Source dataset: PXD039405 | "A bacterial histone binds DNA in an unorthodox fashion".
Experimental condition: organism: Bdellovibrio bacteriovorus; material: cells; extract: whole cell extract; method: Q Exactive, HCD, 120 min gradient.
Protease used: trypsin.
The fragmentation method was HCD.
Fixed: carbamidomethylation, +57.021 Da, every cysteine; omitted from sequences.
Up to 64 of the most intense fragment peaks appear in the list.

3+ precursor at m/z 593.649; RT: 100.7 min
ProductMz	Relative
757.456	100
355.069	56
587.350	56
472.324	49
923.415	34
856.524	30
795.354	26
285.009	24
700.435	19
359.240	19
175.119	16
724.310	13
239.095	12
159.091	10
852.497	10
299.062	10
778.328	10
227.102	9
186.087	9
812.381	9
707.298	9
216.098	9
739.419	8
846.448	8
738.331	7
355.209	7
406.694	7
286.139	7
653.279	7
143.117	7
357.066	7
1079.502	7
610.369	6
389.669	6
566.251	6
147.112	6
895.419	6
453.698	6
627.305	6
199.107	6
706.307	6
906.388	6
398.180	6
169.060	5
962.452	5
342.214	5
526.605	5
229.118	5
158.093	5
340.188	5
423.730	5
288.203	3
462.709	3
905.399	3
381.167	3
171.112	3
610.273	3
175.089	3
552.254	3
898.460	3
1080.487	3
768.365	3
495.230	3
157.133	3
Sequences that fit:
1. ANWGHSAAQVGLDIAIR: 95%
Modified residues: none; Molecular formula: C78H123N25O23; Monoisotopic mass: 1777.9224 Da; Intensity explained: 65%; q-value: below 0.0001
Fragment ions: 143.117 [int(GL-CO)] | 158.093 [a(2)] | 159.091 [imm(W)] | 169.060 [b(2)-NH3] | 171.112 [int(GL)] | 175.119 [y(1)] | 186.087 [b(2)] | 229.118 [int(LD)] | 286.139 [int(GLD)] | 288.203 [y(2)] | 342.214 [y(3)-NH3] | 359.240 [y(3)] | 381.167 [int(WGH)] | 389.669 [b(8)-NH3^2+] | 398.180 [b(8)^2+] | 453.698 [b(9)-NH3^2+] | 472.324 [y(4)] | 566.251 [b(5)] | 587.350 [y(5)] | 653.279 [b(6)] | 700.435 [y(6)] | 706.307 [b(7)-H2O] | 724.310 [b(7)] | 757.456 [y(7)] | 778.328 [b(8)-NH3] | 795.354 [b(8)] | 856.524 [y(8)] | 895.419 [a(9)] | 905.399 [b(9)-H2O] | 906.388 [b(9)-NH3] | 923.415 [b(9)] | 1079.502 [b(11)]